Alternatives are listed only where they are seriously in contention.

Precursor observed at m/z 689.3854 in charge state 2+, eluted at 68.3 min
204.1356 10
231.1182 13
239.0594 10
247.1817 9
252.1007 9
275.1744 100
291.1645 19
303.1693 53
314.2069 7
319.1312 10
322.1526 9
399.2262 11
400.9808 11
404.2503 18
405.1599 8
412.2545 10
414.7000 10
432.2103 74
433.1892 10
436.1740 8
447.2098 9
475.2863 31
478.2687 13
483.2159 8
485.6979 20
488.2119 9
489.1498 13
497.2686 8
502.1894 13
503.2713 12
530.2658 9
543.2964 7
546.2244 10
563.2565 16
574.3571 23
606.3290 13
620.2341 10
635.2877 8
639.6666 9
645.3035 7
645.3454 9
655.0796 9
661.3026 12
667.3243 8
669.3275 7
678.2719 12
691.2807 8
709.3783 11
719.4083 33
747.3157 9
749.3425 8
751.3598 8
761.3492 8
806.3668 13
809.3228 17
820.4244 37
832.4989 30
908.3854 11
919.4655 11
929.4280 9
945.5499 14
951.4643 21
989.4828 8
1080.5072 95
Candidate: VMAMLIIQSIMK - highly likely
Error: -2.3 ppm
Share of listed intensity explained: 10%
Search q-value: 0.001
Annotated peaks:
y6: 719.4083
y7: 832.4989
y5: 606.3290
y4: 478.2687
b2: 231.1182
b4: 433.1892

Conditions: Species of origin: Arabidopsis thaliana. Experimental condition: extract: IgG bead affinity purification, in-gel tryptic digest. Digestion protease: trypsin. Instrument used: maXis.